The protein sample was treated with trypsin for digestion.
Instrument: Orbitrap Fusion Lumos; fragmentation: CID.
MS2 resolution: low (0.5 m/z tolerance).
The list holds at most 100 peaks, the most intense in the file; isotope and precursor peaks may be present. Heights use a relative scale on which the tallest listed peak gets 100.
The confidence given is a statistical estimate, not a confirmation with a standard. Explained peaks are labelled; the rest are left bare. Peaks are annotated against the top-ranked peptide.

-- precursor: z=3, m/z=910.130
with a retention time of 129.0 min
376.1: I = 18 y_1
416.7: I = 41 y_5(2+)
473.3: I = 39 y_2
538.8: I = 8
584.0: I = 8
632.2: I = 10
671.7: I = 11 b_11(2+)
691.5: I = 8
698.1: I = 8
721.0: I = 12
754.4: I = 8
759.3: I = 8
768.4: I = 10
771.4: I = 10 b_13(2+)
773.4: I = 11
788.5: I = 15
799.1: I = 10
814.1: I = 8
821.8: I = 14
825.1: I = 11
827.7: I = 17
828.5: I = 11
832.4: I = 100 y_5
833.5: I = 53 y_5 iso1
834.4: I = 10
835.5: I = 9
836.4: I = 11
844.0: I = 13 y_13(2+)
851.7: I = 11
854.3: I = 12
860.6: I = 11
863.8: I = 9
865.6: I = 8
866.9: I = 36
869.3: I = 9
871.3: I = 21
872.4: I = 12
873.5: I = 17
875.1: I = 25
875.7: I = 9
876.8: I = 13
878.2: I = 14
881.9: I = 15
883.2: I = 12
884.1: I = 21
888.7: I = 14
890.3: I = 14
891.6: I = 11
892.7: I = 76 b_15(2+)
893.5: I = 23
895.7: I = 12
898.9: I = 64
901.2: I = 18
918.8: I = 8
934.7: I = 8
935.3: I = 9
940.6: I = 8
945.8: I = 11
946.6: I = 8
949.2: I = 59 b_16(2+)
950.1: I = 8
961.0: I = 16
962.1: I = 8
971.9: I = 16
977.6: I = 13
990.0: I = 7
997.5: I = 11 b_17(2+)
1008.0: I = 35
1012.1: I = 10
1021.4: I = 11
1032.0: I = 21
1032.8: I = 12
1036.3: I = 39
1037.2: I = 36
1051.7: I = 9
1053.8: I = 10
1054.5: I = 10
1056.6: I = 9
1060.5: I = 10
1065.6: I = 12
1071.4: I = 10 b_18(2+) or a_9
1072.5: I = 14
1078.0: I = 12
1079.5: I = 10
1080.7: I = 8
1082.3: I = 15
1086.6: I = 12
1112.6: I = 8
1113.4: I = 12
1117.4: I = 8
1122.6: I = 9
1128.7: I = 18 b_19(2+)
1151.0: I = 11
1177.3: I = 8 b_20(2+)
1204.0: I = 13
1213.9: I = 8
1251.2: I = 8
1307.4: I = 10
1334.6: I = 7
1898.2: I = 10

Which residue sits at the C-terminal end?
K (lysine).

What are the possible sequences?
IREYFGEFGEIEAIELPM(ox)DPK(tmt), probability 0.99

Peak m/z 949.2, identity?
m/z 949.2 represents b_16(2+), namely the first 16 residues (IREYFGEFGEIEAIEL), charge 2+.

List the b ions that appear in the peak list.
b11, b13, b15, b16, b17, b19 and b20.

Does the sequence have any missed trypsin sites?
1 left uncut: after R2.

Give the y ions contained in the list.
y1, y2, y5 and y13.